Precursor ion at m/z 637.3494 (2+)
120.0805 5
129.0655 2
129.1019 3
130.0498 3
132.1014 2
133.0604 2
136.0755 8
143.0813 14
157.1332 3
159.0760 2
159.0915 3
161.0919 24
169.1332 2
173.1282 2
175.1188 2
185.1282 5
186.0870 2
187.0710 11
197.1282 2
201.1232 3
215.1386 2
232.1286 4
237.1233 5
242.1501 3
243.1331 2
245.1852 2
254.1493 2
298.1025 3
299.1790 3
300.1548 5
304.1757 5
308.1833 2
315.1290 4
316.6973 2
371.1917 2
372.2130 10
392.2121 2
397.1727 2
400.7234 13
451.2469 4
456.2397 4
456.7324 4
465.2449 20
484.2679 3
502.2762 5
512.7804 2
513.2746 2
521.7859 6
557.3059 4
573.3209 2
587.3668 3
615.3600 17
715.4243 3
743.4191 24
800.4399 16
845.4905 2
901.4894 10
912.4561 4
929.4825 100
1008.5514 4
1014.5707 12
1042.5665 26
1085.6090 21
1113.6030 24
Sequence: RFPTLQGELAAA
Confidence: confident
Alternative assignments: none in contention
Molecular formula: C57H92N16O17; Calculated monoisotopic mass: 1272.6826 Da; Precursor error: +1.3 ppm; Matched intensity: 87%; Neutral mass: 1272.684 Da; Peptide ends: one end was not made by the enzyme
Labelled peaks: y2 at 161.09; y3 at 232.13; b2 at 304.18; b4 at 502.28; b5 at 615.36; b6 at 743.42; b6++ at 372.21; b7 at 800.44; b7++ at 400.72; b8 at 929.48; b8++ at 465.24; b9 at 1042.57; b9++ at 521.79; b10 at 1113.60; b10++ at 557.31; y2-H2O at 143.08; y5-H2O at 456.24; b4-H2O at 484.27; b7-NH3++ at 392.21; b8-NH3 at 912.46; b8-NH3++ at 456.73; b9-H2O++ at 512.78; a5 at 587.37; a6 at 715.42; a8 at 901.49; a9 at 1014.57; a10 at 1085.61; internal-LA-CO at 157.13; internal-GE-CO at 159.08; internal-LA at 185.13; internal-QG at 186.09; internal-GE at 187.07; internal-TL-H2O at 197.13; internal-TL at 215.14; internal-LQ at 242.15; internal-EL at 243.13; internal-GEL at 300.15; internal-QGE at 315.13; internal-GELA at 371.19; imm(F) at 120.08

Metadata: Sample species: Marchantia polymorpha. Protein digestion was performed with trypsin. Fragmentation: HCD; instrument: Orbitrap Exploris 480.